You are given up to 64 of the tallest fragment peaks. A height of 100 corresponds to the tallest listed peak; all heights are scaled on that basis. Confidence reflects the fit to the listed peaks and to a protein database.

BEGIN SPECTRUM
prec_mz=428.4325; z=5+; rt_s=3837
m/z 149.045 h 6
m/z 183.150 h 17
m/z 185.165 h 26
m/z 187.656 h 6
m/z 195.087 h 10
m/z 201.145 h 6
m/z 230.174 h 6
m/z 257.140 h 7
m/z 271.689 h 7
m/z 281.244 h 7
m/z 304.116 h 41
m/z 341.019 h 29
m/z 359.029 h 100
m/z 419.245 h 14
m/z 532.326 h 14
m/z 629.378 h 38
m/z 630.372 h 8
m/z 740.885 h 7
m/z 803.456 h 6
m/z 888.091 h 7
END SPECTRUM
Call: VINDPIHGHIEFHPLLMR
Confidence: 60%
Precursor neutral mass: 2137.126 Da
Peak labels: {"a2": 185.17, "y3": 419.25, "y4": 532.33, "y5": 629.38}

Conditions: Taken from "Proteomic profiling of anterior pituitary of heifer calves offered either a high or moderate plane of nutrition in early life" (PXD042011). The sample analysed here came from Bos taurus. Conditions of this sample: material: anterior pituitary; time: 21 weeks of age. The proteins underwent trypsin digestion. Precursors were fragmented using HCD; instrument: Q Exactive HF.